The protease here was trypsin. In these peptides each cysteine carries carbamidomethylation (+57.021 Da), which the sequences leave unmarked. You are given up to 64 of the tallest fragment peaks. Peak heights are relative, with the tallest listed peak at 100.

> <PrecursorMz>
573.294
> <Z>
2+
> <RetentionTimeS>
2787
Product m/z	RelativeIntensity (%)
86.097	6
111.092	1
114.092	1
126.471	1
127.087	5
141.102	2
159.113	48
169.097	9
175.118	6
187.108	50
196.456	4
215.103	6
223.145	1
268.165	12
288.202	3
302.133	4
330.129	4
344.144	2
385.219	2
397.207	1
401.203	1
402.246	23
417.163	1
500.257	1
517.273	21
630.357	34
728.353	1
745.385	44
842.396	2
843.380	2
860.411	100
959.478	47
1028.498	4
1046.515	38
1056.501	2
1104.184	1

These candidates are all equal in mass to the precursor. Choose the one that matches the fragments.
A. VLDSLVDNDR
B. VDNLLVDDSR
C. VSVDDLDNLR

Chosen: C (VSVDDLDNLR). Counting the matched b and y ions gives 2 for A, 3 for B and 11 for C.

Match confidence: 99%
Explained peaks: imm(L/I) at 86.097 | a2 at 159.113 | b2-18 at 169.097 | y1 at 175.118 | b2 at 187.108 | int. VD at 215.103 | b3-18 at 268.165 | y2 at 288.202 | int. SVD at 302.133 | int. VDD at 330.129 | int. DDL at 344.144 | y3-17 at 385.219 | b4 at 401.203 | y3 at 402.246 | int. SVDD at 417.163 | y4 at 517.273 | y5 at 630.357 | y6-17 at 728.353 | y6 at 745.385 | y7-18 at 842.396 | y7-17 at 843.380 | y7 at 860.411 | y8 at 959.478 | y9-18 at 1028.498 | y9 at 1046.515